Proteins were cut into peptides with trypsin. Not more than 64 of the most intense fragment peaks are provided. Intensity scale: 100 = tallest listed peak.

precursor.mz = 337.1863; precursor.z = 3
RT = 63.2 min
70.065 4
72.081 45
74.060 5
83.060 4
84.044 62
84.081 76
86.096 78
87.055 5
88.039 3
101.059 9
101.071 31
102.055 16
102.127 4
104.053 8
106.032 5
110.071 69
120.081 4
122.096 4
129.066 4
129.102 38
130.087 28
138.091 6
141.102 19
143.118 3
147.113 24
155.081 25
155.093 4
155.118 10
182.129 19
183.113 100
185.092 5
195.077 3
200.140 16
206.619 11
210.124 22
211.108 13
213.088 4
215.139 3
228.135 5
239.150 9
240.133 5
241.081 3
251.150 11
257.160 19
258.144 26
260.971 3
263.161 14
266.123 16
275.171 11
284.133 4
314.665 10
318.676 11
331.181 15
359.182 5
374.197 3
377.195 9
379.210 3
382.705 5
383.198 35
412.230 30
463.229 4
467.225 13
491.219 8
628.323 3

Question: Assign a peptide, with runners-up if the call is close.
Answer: QVQELHQK [high]

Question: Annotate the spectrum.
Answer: 72.081 imm. V; 74.060 y1++; 84.044 imm. E-H2O; 84.081 imm. K-NH3; 86.096 imm. L/I; 101.071 a1; 102.055 imm. E; 110.071 imm. H; 129.102 y1-H2O; 130.087 y1-NH3; 138.091 y2++; 147.113 y1; 200.140 a2; 206.619 y3++; 210.124 b2-H2O; 211.108 b2-NH3; 228.135 b2; 251.150 internal LH; 257.160 y2-H2O; 258.144 y2-NH3; 263.161 y4++; 266.123 internal HQ; 275.171 y2; 318.676 y5-H2O++; 331.181 parent-H2O+++; 379.210 internal LHQ; 382.705 y6-H2O++; 383.198 y6-NH3++; 412.230 y3; 467.225 b4-H2O